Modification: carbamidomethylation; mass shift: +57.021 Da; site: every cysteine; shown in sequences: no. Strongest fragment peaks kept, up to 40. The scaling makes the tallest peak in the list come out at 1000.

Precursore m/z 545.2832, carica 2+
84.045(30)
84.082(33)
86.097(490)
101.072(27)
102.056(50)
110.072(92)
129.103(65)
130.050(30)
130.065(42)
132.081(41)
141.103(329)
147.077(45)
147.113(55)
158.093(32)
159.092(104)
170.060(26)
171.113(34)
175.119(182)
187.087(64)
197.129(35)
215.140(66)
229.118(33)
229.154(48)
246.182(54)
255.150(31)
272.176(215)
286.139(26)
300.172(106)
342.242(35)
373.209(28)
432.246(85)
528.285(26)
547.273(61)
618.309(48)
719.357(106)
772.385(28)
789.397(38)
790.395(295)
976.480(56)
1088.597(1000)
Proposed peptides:
#1 IWATAN[Deamidated]GEVK (0.99)
PTMs: deamidation on N6
Calculated mass: 1088.5502 Da
Explained intensity: 47%
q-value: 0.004
Order not fixed by the main ion series: G7-E8
What each peak is:
* 84.045 = imm. E-H2O
* 84.082 = imm. K-NH3
* 86.097 = imm. L/I
* 102.056 = imm. E
* 129.103 = y1-H2O
* 147.113 = y1
* 159.092 = imm. W
* 229.118 = internal-EV
* 229.154 = y2-NH3
* 246.182 = y2
* 272.176 = a2
* 286.139 = internal-GEV
* 300.172 = b2
* 432.246 = y4
* 547.273 = y5
* 618.309 = y6
* 719.357 = y7
* 772.385 = y8-H2O
* 790.395 = y8
* 976.480 = y9

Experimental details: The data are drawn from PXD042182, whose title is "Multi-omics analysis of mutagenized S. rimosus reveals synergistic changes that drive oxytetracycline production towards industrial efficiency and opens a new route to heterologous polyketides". The sample comes from Streptomyces rimosus subsp. rimosus. The sample: material: cells. Digestion enzyme: trypsin. Instrument for these spectra: Q Exactive HF. Fragments with a clear isotope pattern were recalculated as singly charged ions.